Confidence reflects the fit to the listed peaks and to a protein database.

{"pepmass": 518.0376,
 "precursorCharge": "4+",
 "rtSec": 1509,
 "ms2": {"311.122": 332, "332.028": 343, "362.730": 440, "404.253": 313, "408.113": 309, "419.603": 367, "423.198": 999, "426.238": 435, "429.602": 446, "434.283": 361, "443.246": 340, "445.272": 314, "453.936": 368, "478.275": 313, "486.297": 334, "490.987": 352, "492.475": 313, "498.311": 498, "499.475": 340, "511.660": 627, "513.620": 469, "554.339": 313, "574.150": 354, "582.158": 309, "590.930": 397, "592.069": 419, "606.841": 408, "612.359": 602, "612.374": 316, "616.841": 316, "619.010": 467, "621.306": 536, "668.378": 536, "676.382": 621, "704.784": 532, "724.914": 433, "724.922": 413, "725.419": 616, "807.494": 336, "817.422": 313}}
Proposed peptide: GDHIPTPQDLPQRKPSLVA (very likely)
Modifications: none
Formula: C91H149N27O28
Monoisotopic mass: 2068.1065 Da
Intensity explained: 28%
Cleavages seen: 6 of 18
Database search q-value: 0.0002
Protein match: cAMP-regulated phosphoprotein 19 (Arpp19, P56212)
Observed mass: 2068.121 Da
Order not fixed by the main ion series: G1-I4, P5-T6, D9-L10, P11-K14, P15-A19
Fragment annotation:
b4 423.20
y5 486.30
y9^2+ 498.31
y11^2+ 612.36
b6 621.31
y12^2+ 676.38
y13^2+ 724.91
y13^2+ M+1 725.42

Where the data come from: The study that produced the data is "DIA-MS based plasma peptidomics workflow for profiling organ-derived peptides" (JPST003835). The sample was prepared from Mus musculus. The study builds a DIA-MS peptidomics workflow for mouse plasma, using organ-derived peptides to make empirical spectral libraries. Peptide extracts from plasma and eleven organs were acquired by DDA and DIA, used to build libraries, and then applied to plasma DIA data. Recorded for this sample: material: liver; extract: endogenous peptide extract. Undigested sample; no protease applied. Source instrument: timsTOF HT.